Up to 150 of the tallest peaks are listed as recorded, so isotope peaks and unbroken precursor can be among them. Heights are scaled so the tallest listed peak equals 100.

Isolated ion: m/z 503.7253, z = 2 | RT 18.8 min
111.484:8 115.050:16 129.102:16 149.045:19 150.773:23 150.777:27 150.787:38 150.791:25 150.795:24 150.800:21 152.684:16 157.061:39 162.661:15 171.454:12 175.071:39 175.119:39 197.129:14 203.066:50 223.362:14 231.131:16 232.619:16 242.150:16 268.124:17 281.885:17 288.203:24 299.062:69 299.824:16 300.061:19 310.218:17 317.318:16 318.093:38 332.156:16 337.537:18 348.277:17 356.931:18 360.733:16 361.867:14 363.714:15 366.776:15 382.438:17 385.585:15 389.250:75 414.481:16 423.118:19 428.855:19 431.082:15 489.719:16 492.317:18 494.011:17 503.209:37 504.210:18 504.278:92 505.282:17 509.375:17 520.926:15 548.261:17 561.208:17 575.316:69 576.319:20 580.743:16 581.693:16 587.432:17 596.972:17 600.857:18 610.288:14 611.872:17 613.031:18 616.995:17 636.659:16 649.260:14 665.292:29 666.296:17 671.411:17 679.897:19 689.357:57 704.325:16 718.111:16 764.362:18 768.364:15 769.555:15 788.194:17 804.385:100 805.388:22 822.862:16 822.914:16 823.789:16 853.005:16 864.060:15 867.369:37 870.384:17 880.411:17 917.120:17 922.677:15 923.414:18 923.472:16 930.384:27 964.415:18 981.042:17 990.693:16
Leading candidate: SDDNADTIR, near certain
Modifications: none
Molecular formula: C38H63N13O19
Precursor error: -0.3 ppm
Observed mass: 1005.436 Da
Residues the ladder does not order: S1-D2, A5-D6
Annotation: 175.119 (y(1)) | 288.203 (y(2)) | 389.250 (y(3)) | 575.316 (y(5)) | 689.357 (y(6)) | 804.385 (y(7)) | 203.066 (b(2)) | 318.093 (b(3)) | 175.071 (a(2)) | 576.319 (y(5) iso1) | 805.388 (y(7) iso1)

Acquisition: Species of origin: Chlamydomonas reinhardtii. The sample: material: soluble secretome of mating gametes; extract: SDS-PAGE gel slice, tryptic digest. Digestion of the proteins employed trypsin. Acquisition instrument: Orbitrap Fusion.